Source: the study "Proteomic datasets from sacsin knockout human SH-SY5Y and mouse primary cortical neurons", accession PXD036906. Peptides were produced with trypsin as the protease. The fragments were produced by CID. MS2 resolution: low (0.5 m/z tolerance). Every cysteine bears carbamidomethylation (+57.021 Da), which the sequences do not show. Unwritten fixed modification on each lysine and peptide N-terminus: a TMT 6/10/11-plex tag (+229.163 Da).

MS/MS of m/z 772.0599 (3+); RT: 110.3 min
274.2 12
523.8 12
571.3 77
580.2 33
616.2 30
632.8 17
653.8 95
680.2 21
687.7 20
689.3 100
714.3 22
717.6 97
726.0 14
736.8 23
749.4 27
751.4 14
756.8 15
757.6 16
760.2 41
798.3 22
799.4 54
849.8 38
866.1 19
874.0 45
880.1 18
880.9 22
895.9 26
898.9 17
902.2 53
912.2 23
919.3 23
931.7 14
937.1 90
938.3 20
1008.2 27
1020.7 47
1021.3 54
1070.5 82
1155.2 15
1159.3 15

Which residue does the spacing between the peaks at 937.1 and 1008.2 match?
The residue mass of alanine (A) is 71.0, which matches the gap of 71.1.

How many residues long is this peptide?
A total of 19 residues.

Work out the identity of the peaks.
689.3,b11++
717.6,b12++
653.8,b10++
937.1,y8
1070.5,b18++
571.3,b9-H2O++
799.4,b13++
1021.3,b17++
760.2,b5
849.8,b14++
580.2,b9++
616.2,y5
1008.2,y9
749.4,y13++
919.3,y8-H2O
680.2,b11-H2O++
938.3,y8 M+1
880.1,y7
1155.2,y10
1159.3,b9
523.8,b8++
274.2,y2

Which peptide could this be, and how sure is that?
AWSADGQTLFAGYTDNLVR
Certainty: firm